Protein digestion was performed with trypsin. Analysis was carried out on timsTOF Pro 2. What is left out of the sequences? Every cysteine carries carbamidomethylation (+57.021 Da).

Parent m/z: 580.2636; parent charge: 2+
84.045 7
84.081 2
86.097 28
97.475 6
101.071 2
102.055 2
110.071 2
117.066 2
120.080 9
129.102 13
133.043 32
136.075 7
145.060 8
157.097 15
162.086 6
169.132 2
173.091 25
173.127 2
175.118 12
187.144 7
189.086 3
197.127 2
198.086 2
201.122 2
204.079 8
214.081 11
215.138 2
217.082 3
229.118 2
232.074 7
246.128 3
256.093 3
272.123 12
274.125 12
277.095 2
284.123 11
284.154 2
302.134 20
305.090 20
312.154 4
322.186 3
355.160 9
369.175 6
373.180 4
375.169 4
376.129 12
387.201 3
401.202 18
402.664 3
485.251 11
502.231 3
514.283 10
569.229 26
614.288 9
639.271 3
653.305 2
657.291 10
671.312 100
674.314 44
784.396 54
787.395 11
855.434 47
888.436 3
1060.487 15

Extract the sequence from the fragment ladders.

The neutral mass calculated from the precursor m/z 580.2636 and charge 2+ is 1158.513 Da.

Starting from water plus a proton (19.018), the y series reads from the C-terminus:
y1 175.118: +156.100 = R
y2 322.186: +147.068 = F
y3 485.251: +163.065 = Y
y4 614.288: +129.037 = E
y5 671.312: +57.024 = G
y6 784.396: +113.084 = L/I
y7 855.434: +71.038 = A
The whole peptide (MH+) lies 304.09 above the last y ion, matching a gap that this step does not resolve

From a start of one proton (1.007), the b ions read from the N-terminal end:
b2 145.060: +144.053 = a gap that fits G + S (order open)
b3 305.090: +160.030 = C(+57.02)
b4 376.129: +71.039 = A

That gives {144.053}CALGEYFR; these steps do not settle the rest. L = Leu or Ile.

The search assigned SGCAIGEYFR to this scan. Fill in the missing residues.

144.053 = SG (calculated 144.053)
The whole peptide comes to 1158.513 Da, against 1158.513 measured.

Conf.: 99%
Ions assigned: y5 (671.312) | y6 (784.396) | y7 (855.434) | immonium C(cam) (133.043) | immonium L/I (86.097) | b3 (305.090) | b4 (376.129) | y1 (175.118) | y3 (485.251) | immonium F (120.080) | y4 (614.288) | b2 (145.060) | internal CA-CO (204.079) | internal CA (232.074) | immonium Y (136.075) | immonium E-H2O (84.045) | y2 (322.186) | a3 (277.095) | a2 (117.066) | immonium E (102.055) | y5-H2O (653.305)